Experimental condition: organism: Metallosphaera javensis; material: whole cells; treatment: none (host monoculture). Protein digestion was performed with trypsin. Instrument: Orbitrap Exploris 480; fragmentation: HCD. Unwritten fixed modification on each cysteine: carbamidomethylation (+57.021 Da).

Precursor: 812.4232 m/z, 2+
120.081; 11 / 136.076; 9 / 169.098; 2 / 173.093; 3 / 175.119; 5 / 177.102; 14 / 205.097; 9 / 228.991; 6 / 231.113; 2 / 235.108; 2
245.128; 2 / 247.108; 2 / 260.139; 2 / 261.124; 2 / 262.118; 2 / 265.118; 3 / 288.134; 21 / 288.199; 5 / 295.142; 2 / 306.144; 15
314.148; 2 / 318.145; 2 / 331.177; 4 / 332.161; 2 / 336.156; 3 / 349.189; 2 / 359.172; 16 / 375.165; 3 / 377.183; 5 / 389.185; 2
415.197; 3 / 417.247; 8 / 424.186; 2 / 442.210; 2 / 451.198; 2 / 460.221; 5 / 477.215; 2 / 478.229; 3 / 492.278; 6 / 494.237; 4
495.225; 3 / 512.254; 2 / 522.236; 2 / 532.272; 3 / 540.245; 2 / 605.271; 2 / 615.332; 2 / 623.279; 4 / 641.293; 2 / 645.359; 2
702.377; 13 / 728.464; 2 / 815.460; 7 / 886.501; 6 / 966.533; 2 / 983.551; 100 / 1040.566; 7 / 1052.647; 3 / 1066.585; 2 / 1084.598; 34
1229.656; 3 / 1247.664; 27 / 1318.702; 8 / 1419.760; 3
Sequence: GFTAYTPALGLDELR
Conf.: 99%
Not ruled out: none
Mods: none
Molecular formula: C74H114N18O23
Bonds covered: 13 of 14
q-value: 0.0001
Precursor neutral mass: 1622.832 Da
Peaks accounted for:
120.081 → F immonium
136.076 → Y immonium
169.098 → int(PA)
173.093 → int(TA)
175.119 → y(1)
177.102 → a(2)
205.097 → b(2)
235.108 → int(AY)
247.108 → int(YT-H2O)
265.118 → int(YT)
288.134 → b(3)-H2O
288.199 → y(2)
306.144 → b(3)
318.145 → int(TAY-H2O)
336.156 → int(TAY)
349.189 → a(4)
359.172 → b(4)-H2O
377.183 → b(4)
417.247 → y(3)
492.278 → y(9)^2+
512.254 → a(5)
522.236 → b(5)-H2O
532.272 → y(4)
540.245 → b(5)
615.332 → y(11)-H2O^2+
623.279 → b(6)-H2O
641.293 → b(6)
645.359 → y(5)
702.377 → y(6)
815.460 → y(7)
886.501 → y(8)
966.533 → y(9)-NH3
983.551 → y(9)
1066.585 → y(10)-H2O
1084.598 → y(10)
1229.656 → y(11)-H2O
1247.664 → y(11)
1318.702 → y(12)
1419.760 → y(13)